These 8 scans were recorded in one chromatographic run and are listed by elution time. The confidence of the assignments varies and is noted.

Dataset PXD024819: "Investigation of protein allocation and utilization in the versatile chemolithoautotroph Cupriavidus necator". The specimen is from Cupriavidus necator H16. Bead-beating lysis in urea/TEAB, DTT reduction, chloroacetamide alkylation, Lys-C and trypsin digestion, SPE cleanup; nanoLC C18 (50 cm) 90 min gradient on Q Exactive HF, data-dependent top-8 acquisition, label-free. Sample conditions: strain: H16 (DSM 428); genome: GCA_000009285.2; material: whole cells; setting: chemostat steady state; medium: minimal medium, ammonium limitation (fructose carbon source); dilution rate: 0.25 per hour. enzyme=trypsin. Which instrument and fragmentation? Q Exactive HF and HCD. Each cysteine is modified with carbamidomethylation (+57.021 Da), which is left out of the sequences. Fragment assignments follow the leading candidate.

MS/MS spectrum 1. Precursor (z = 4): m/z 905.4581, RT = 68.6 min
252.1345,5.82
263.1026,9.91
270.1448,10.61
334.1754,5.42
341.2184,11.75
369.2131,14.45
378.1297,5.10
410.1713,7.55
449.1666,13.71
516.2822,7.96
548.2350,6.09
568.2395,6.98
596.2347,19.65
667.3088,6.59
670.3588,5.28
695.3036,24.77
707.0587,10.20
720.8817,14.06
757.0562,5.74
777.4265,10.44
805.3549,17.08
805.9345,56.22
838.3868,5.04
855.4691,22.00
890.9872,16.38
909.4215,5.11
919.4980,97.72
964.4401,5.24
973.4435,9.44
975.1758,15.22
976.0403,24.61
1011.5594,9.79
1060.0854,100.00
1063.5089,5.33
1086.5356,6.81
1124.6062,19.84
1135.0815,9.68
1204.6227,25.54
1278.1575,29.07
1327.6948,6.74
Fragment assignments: 1060.0854: y22++, 919.4980: y19++, 805.9345: y16++, 1278.1575: y25++, 1204.6227: y24++, 695.3036: b6, 976.0403: y20++, 855.4691: y17++, 1124.6062: y23++, 596.2347: b5, 890.9872: y18++, 975.1758: y29+++, 369.2131: internal-VPTA, 720.8817: y14++, 449.1666: b4, 341.2184: internal-IGAV, 270.1448: internal-PTA, 777.4265: y15++, 707.0587: y22+++, 263.1026: internal-DF, 516.2822: internal-PTAVF, 410.1713: internal-FDF, 568.2395: a5, 1327.6948: y26++, 667.3088: a6, 252.1345: internal-PTA-H2O, 1063.5089: b10, 670.3588: y13++, 964.4401: b9, 378.1297: internal-DFD
Proposed peptide: ADFDFVPTAVFCEPAIGAVGLTEAQAIAAAGRPER isolated at M+1
Estimated confidence: 99%
Competing matches: n/a
Formula: C161H249N43O50S | Explained intensity: 88% | Backbone bonds with an ion: 16 of 34 | Residues the ladder does not order: A1-D4, P7-A9, P14-A15, E23-R35

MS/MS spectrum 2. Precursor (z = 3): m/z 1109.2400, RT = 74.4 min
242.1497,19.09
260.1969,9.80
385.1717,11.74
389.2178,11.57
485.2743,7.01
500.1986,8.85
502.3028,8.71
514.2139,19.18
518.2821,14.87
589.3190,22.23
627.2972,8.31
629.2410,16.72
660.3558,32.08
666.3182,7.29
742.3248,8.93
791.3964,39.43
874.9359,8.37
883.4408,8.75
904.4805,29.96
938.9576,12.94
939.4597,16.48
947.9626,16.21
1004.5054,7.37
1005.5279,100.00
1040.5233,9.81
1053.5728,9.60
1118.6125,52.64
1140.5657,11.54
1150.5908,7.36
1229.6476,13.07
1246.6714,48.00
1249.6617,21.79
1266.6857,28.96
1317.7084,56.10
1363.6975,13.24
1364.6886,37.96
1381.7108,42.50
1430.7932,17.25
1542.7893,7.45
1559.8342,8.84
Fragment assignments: 1005.5279: y9, 1317.7084: y12, 1118.6125: y10, 1246.6714: y11, 1381.7108: b12, 791.3964: y7, 1364.6886: b12-NH3, 660.3558: y6, 904.4805: y8, 1266.6857: b11, 589.3190: y5, 1249.6617: b11-NH3, 514.2139: internal-PSAEE, 242.1497: b2, 1430.7932: y13, 939.4597: b17-H2O++ 13C, 947.9626: b17++, 518.2821: y4, 1363.6975: b12-H2O, 1229.6476: y11-NH3, 938.9576: b17-H2O++, 385.1717: internal-PSAE, 389.2178: b3, 260.1969: y2, 1053.5728: b9, 1559.8342: y14, 883.4408: b16++, 502.3028: b4, 874.9359: b16-NH3++, 627.2972: internal-PSAEEL, 1004.5054: b18++, 1150.5908: b10-NH3, 485.2743: b4-NH3
Proposed peptide: QIFLVDTHVNVDPSAEELAQITLMAAEELK isolated at M+1
Estimated confidence: 65%
Competing matches: QIFLVDTHVNVDPTADELAQITLMAAEELK isolated at M+1 (confidence 35%)

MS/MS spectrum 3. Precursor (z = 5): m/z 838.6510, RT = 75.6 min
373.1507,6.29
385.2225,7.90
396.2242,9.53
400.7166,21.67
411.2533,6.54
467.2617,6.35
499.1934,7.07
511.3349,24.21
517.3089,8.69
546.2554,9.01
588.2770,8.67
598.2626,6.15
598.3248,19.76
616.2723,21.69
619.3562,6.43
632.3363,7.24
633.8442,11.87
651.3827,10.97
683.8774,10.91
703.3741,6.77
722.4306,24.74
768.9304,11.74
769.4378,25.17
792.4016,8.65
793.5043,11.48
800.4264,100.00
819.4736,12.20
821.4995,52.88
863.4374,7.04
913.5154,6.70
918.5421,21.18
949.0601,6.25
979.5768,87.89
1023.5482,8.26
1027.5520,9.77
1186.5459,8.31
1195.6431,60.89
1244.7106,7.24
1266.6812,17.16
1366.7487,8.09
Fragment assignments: 800.4264: y7, 1195.6431: y11, 821.4995: b8, 769.4378: b15++ 13C, 722.4306: b7, 511.3349: b5, 400.7166: y7++, 598.3248: y11++, 1266.6812: y12, 633.8442: y12++, 768.9304: b15++, 793.5043: a8, 683.8774: b13++, 1027.5520: y9, 396.2242: internal-ALPN, 546.2554: internal-PTFAE, 517.3089: y4, 1366.7487: b13, 632.3363: y5, 703.3741: y6, 913.5154: y8, 411.2533: b8++, 619.3562: b12++
Proposed peptide: RVAALPNVPTFAELGLGEVNDAAWFGLIAPANLPADIQTR isolated at M+1
Estimated confidence: 90%
Competing matches: n/a
Formula: C191H299N51O55 | Explained intensity: 66% | Backbone bonds with an ion: 14 of 39 | Residues the ladder does not order: R1-L5, P6-N7, P9-A12, L14-G15, L16-I28, P30-A31, I37-R40

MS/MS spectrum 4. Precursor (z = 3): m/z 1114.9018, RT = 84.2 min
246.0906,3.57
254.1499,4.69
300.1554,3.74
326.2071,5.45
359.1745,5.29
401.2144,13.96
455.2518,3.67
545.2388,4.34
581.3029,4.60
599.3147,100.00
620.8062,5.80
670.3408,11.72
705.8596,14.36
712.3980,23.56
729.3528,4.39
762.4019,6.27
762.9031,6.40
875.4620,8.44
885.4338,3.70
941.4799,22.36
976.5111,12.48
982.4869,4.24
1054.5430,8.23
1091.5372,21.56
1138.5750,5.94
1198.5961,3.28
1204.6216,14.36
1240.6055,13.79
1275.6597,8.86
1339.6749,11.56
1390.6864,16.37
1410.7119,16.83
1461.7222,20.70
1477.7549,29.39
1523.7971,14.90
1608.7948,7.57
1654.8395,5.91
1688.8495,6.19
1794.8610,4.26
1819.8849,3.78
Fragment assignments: -
Proposed peptide: unknown

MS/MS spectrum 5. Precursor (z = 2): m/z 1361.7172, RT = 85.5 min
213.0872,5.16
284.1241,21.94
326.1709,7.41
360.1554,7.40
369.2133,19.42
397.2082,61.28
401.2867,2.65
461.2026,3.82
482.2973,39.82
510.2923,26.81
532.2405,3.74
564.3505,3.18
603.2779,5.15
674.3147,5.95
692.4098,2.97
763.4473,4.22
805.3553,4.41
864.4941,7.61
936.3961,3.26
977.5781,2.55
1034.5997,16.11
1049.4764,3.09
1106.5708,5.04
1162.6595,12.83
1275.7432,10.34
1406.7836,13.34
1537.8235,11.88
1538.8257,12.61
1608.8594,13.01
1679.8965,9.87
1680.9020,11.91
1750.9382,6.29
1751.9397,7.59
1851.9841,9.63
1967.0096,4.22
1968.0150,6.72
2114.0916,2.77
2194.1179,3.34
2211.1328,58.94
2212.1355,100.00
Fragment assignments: 2212.1355: y20 13C, 397.2082: b4, 2211.1328: y20, 482.2973: a5, 510.2923: b5, 284.1241: internal-PDA, 369.2133: a4, 1034.5997: y9, 1406.7836: y12, 1608.8594: y14, 1162.6595: y10, 1538.8257: y13 13C, 1680.9020: y15 13C, 1537.8235: y13, 1275.7432: y11, 1679.8965: y15, 1851.9841: y17, 864.4941: y7, 1751.9397: y16 13C, 326.1709: b3, 360.1554: internal-PFD, 1968.0150: y18 13C, 1750.9382: y16, 213.0872: internal-PD, 603.2779: internal-PFDTAA, 763.4473: y6, 1967.0096: y18, 461.2026: internal-PFDT, 532.2405: internal-PFDTA, 2194.1179: y20-NH3, 564.3505: y4, 692.4098: y5, 2114.0916: y19, 401.2867: y3, 977.5781: y8
Proposed peptide: LPDAIPFDTAAAMMLQGLTAQYLIR isolated at M+2
Estimated confidence: 99%
Competing matches: n/a
Formula: C123H198N30O35S2 | Explained intensity: 96% | Backbone bonds with an ion: 20 of 24 | Residues the ladder does not order: L1-D3, L23-R25

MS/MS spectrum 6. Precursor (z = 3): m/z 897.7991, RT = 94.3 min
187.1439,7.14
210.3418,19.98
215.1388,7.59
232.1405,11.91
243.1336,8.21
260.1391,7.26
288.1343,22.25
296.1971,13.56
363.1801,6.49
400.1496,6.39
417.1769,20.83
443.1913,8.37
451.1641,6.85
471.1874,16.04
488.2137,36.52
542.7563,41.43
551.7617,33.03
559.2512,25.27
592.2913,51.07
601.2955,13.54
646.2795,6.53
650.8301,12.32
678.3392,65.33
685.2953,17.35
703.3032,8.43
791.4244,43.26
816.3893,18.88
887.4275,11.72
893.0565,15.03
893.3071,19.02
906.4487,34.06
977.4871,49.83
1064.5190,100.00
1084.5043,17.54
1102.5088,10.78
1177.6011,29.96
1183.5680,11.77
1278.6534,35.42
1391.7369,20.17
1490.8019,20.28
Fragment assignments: 1064.5190: y10, 678.3392: y6, 977.4871: y9, 791.4244: y7, 488.2137: b4, 1278.6534: y12, 906.4487: y8, 1177.6011: y11, 559.2512: b5, 288.1343: b2, 417.1769: b3, 1490.8019: y14, 1391.7369: y13, 816.3893: b8, 1084.5043: b11-H2O, 685.2953: b7-H2O, 471.1874: b4-NH3, 232.1405: y2, 1183.5680: b12-H2O, 887.4275: b9, 1102.5088: b11, 703.3032: b7, 215.1388: internal-LT, 260.1391: a2, 187.1439: internal-LT-CO, 646.2795: b6, 363.1801: y3, 400.1496: b3-NH3
Proposed peptide: [+26.0157]-FNEAASGLANTVVLTISADLPFAMGR
Estimated confidence: 75%
Competing matches: n/a

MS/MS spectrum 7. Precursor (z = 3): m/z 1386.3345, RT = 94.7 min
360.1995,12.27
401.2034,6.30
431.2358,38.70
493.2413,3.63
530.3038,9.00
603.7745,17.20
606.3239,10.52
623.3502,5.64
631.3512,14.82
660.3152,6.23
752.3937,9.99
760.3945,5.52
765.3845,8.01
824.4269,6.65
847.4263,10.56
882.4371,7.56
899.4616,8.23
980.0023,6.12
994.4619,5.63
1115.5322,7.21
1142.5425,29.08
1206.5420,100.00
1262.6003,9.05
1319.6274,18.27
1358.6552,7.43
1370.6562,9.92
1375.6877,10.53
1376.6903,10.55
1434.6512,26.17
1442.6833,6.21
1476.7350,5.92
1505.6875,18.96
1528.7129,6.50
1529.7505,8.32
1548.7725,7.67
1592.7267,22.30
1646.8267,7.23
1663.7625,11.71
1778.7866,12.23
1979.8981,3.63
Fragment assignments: 1206.5420: y11, 431.2358: y4, 1142.5425: y11-CH4SO, 1434.6512: y13, 1592.7267: y15, 1505.6875: y14, 1319.6274: y12, 603.7745: y11++, 631.3512: y6, 360.1995: y3, 1778.7866: y17, 1663.7625: y16, 847.4263: y8, 1376.6903: b13 13C, 1375.6877: b13, 606.3239: b7-NH3, 752.3937: b8, 1370.6562: y13-CH4SO, 1262.6003: b12, 530.3038: y5, 1529.7505: b15-H2O, 899.4616: b9, 882.4371: b9-NH3, 1358.6552: b13-NH3, 1646.8267: b16, 1115.5322: b11, 1528.7129: y15-CH4SO, 401.2034: internal-TAVE, 660.3152: y12++, 1476.7350: b14, 623.3502: b7, 994.4619: y9, 760.3945: y7, 493.2413: b6-NH3
Proposed peptide: GGPLNALEFSEFITAVESLAESLDASADLPDM[+15.9949]SETVANAR isolated at M+3
Estimated confidence: 99%
Competing matches: n/a
Formula: C178H281N45O67S | Explained intensity: 93% | Backbone bonds with an ion: 22 of 39 | Residues the ladder does not order: G1-L7, S10-E11, A15-V16, E17-L23, P30-D31, N38-R40

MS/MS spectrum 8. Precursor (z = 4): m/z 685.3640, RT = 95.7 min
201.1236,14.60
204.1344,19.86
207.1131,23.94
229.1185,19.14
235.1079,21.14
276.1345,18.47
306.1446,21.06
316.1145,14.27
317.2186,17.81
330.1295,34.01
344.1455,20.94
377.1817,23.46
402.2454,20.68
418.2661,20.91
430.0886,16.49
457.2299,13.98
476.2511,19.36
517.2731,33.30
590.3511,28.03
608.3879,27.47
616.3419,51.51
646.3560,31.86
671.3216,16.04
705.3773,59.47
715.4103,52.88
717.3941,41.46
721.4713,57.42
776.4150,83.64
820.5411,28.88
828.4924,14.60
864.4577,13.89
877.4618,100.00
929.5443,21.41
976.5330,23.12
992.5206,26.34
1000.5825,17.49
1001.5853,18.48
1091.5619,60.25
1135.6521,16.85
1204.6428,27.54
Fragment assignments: 877.4618: y9, 776.4150: y8, 1091.5619: y11, 705.3773: y7, 717.3941: b8, 330.1295: internal-VDD, 646.3560: b7, 590.3511: y6, 1204.6428: y12, 992.5206: b10, 207.1131: a2, 377.1817: b4, 976.5330: y10, 235.1079: b2, 306.1446: b3, 344.1455: internal-DDI, 418.2661: y4, 204.1344: y2, 476.2511: b5, 229.1185: internal-DI, 276.1345: internal-FQ, 317.2186: y3, 201.1236: y4-NH3++, 457.2299: internal-DDIL, 864.4577: b9
Proposed peptide: YAAAVGLAFQVVDDILDVTADTATLGK isolated at M+1
Estimated confidence: 99%
Competing matches: n/a
Formula: C123H197N29O41 | Explained intensity: 66% | Backbone bonds with an ion: 18 of 26 | Residues the ladder does not order: Y1-A2, G6-L7, V11-I15, T22-A23, G26-K27